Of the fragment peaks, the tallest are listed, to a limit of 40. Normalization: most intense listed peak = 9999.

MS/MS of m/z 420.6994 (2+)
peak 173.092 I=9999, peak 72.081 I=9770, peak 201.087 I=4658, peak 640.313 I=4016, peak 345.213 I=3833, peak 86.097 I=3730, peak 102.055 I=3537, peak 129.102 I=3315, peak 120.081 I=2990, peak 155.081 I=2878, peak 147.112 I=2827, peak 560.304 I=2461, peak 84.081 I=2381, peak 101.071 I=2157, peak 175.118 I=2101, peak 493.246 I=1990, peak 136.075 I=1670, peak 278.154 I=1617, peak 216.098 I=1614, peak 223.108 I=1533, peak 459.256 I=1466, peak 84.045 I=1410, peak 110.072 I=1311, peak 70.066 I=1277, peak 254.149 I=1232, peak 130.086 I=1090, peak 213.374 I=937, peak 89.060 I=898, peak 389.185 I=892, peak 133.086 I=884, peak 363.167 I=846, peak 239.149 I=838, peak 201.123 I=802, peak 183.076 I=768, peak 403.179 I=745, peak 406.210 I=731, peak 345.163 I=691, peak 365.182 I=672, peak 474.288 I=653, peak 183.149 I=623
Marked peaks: 147.11 (y1+ +K) | 278.15 (y2+ +M) | 406.21 (y3+ +Q) | 493.25 (y4+ +S) | 640.31 (y5+ +F) | 201.09 (b2+ +AE) | 129.10 (y1-H2O+) | 130.09 (y1-NH3+) | 389.19 (y3-NH3+) | 183.08 (b2-H2O+) | 173.09 (a2+) | 363.17 (int(FSQ)) | 84.05 (Imm-E-H2O) | 84.08 (Imm-K-NH3) | 101.07 (Imm-Q) | 102.06 (Imm-E) | 120.08 (Imm-F)
Best match: AEFSQMK, confident
Theoretical neutral mass: 839.3847 Da; Precursor error: -0.6 ppm; Explained intensity: 51%; Bonds covered: 5 of 6; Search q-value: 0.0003; Precursor neutral mass: 839.384 Da

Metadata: The sample was sourced from Maribacter sp. MAR_2009_72. Conditions of this sample: strain: MAR_2009_72 (DSM 29384); material: cells; medium: HaHa_100V with 0.3 g/L casamino acids; treatment: galactose; dose: 2 g/L; time: harvest at OD600 0.25. Cleavage enzyme: trypsin. Mass spectrometer Q Exactive HF, fragmentation HCD.